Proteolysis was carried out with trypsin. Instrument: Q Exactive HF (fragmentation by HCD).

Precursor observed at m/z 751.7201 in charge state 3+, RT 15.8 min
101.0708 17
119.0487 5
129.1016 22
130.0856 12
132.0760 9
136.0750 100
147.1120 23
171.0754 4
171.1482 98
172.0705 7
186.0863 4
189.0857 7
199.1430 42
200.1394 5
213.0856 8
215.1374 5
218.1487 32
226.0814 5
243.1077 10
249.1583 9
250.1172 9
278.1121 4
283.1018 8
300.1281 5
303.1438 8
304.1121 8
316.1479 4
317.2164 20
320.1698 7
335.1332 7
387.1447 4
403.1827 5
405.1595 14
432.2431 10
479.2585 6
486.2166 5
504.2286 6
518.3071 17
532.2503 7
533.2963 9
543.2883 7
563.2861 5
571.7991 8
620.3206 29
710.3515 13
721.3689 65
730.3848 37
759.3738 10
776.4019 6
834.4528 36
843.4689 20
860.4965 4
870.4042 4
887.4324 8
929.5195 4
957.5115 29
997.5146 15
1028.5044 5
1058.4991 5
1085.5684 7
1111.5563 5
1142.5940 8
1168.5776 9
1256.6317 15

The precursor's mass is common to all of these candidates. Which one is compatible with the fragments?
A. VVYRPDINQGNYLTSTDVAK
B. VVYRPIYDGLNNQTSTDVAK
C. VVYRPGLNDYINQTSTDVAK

Candidate A: VVYRPDINQGNYLTSTDVAK. Looking at matched b and y ions, we get 22 for A, 9 for B and 9 for C.

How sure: 0.99
Peak assignments:
101.0708,immonium Q
129.1016,y1-H2O
130.0856,y1-NH3
136.0750,immonium Y
147.1120,y1
171.0754,internal-TS-H2O
171.1482,a2
172.0705,internal-GN
186.0863,internal-QG
189.0857,internal-TS
199.1430,b2
200.1394,y2-H2O
213.0856,internal-PD
215.1374,internal-LT
218.1487,y2
243.1077,internal-NQ
250.1172,internal-NY-CO
278.1121,internal-NY
300.1281,internal-NQG
304.1121,internal-STD
316.1479,internal-TDV
317.2164,y3
320.1698,internal-YR
335.1332,internal-GNY
403.1827,internal-STDV
405.1595,internal-TSTD
432.2431,y4
479.2585,b8^2+
518.3071,b4
532.2503,internal-YRPD
543.2883,b9^2+
563.2861,b10-NH3^2+
571.7991,b10^2+
620.3206,y6
710.3515,b12^2+
721.3689,y7
730.3848,b6
834.4528,y8
843.4689,b7
929.5195,a8
957.5115,b8
997.5146,y9
1085.5684,b9
1111.5563,y10
1142.5940,b10
1168.5776,y11
1256.6317,b11